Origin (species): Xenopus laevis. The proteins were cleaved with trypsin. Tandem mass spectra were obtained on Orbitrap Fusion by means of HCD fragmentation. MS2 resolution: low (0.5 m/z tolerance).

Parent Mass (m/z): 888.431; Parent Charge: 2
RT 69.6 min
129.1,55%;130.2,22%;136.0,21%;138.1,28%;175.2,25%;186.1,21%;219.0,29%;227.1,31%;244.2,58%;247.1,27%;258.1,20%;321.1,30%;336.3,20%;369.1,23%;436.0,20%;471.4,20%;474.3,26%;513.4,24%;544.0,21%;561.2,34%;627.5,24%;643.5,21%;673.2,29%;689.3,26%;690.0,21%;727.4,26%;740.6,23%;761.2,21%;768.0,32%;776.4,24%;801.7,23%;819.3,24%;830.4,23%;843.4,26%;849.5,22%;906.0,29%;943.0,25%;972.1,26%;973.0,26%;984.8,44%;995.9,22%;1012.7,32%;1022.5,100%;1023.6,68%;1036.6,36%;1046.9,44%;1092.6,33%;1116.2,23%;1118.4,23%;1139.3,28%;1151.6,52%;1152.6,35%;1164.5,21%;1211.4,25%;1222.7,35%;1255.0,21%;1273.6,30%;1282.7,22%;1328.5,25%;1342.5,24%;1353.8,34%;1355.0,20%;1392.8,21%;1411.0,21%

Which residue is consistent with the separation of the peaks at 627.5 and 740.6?
Gap 113.1: leucine or isoleucine (L/I), residue mass 113.1.

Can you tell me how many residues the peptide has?
Residue count: 17.

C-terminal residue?
Arginine (R)

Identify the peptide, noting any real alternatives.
{"SMFGAMEPANINPAAVR": "99%"}

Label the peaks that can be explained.
- y10, 1022.5
- y10 M+1, 1023.6
- y11, 1151.6
- b10, 1036.6
- y11 M+1, 1152.6
- y13, 1353.8
- b2, 219.0
- y1, 175.2
- b13-H2O, 1342.5
- y5, 513.4
- y6, 627.5
- y7, 740.6
- y12, 1282.7
- y14-H2O, 1392.8

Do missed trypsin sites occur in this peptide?
No missed sites.

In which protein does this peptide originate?
Phosphoinositide 3-kinase regulatory subunit 4 (pik3r4.S, A0A1L8FRJ7), residues 860 to 876.

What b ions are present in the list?
b2 and b10.

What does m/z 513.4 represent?
You are looking at y5 at m/z 513.4, which corresponds to the last 5 residues (PAAVR), charge 1+.